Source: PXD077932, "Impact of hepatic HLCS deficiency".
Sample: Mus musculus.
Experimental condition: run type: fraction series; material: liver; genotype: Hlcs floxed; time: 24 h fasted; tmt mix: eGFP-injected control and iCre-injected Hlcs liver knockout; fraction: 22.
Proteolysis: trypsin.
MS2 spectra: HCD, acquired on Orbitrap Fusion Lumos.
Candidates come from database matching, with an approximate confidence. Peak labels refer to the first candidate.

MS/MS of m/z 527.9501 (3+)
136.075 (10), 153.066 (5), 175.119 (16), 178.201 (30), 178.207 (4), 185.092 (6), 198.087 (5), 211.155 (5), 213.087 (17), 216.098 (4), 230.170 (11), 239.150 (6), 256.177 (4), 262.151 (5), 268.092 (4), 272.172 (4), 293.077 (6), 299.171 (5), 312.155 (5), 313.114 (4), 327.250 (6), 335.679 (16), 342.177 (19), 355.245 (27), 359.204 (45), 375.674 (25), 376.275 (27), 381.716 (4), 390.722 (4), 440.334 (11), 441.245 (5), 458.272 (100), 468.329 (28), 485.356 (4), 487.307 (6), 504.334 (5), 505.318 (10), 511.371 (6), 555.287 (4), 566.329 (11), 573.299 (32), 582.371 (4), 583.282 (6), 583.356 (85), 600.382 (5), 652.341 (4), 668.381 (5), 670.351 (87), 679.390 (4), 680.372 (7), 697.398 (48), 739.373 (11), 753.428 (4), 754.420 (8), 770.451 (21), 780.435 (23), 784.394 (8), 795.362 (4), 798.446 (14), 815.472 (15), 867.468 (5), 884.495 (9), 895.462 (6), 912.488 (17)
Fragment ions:
y1 175.119
int PS 185.092
int NT-H2O 198.087
int PD 213.087
int NT 216.098
b2-NH3 239.150
b2 256.177
y2 262.151
int PDV 312.155
a3 327.250
y6++ 335.679
y3-NH3 342.177
b3 355.245
y3 359.204
b7-H2O++ 390.722
a4 440.334
y4-NH3 441.245
y4 458.272
b4 468.329
y5-H2O 555.287
b5-NH3 566.329
y5 573.299
b5 583.356
y6-H2O 652.341
y6 670.351
b6-H2O 679.390
b6-NH3 680.372
b6 697.398
a7 770.451
b7-H2O 780.435
y7 784.394
b7 798.446
a8 884.495
b8-NH3 895.462
b8 912.488
Assignment: RVVIDNTNPDVPSR
How sure: confident
Other possibilities: -
Formula: C66H112N22O23 | Mass error: +0.9 ppm | Bond coverage: 12 of 13 | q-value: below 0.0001 | Organism: Mus musculus | Neutral mass: 1580.828 Da